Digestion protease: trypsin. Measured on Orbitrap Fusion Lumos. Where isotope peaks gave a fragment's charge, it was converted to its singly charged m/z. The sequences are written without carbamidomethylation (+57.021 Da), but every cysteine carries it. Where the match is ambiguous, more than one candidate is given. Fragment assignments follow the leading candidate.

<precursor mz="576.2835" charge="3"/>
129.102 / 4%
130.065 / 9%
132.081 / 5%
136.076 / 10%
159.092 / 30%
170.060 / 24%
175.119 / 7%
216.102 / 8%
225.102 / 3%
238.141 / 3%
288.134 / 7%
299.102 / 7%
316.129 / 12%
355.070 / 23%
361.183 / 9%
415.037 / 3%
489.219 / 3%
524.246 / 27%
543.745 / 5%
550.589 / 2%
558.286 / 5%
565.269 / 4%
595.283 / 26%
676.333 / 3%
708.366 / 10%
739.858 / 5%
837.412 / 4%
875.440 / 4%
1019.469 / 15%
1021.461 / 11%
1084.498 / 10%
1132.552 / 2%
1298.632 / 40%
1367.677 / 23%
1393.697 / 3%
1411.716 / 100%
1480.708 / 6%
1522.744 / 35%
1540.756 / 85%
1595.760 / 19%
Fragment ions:
mz,ion
175.12,y1
361.18,y3
524.25,y4
595.28,y5
708.37,y6
1084.50,y9
1298.63,y11
1411.72,y12
1540.76,y13
316.13,b2
1019.47,b8
1132.55,b9
1393.70,y12-H2O
1522.74,y13-H2O
288.13,a2
136.08,Y immonium
159.09,W immonium
Putative peptide: WELTIPQELAYGER + a sodium ion in place of a proton (+21.982 Da) (site open), 90%
Observed mass: 1725.829 Da